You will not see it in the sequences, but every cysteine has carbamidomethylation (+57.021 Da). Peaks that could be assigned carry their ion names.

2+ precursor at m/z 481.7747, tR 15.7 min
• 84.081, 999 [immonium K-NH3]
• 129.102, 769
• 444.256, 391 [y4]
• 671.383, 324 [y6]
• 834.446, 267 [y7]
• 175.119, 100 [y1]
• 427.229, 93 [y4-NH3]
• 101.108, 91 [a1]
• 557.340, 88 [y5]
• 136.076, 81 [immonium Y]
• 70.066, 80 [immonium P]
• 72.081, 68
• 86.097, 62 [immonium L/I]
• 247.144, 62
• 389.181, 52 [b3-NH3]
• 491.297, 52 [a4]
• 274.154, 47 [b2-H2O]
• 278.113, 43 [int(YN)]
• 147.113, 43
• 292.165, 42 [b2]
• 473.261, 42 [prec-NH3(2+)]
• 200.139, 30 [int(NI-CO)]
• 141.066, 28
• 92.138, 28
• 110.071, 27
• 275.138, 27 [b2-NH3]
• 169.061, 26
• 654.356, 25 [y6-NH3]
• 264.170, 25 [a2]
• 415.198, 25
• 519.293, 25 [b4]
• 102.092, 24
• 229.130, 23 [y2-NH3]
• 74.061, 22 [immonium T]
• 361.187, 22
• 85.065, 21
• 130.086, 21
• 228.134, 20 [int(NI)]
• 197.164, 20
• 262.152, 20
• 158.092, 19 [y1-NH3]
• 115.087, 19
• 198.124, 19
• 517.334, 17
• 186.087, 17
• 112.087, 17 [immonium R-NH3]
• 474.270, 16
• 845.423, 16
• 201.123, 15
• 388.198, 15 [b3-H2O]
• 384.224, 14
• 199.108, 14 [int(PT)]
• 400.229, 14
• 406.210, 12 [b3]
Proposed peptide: KYNIPTAR
Reliability: 99%
Mods: none | Calculated mass: 961.5345 Da | Explained intensity: 70% | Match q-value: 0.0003 | From protein: Phosphoribosylamine--glycine ligase (purD, A3DEU8) | Location: 112-119 | Order taken from the database: P5-A7

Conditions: Recorded for this sample: organism: SEM1b microbial consortium (Ruminiclostridium thermocellum, Coprothermobacter proteolyticus, Methanothermobacter thermautotrophicus and others); material: cells from culture; medium: spruce cellulose medium; time: 23 h. Digest: trypsin. Instrument and fragmentation method: Q Exactive, HCD.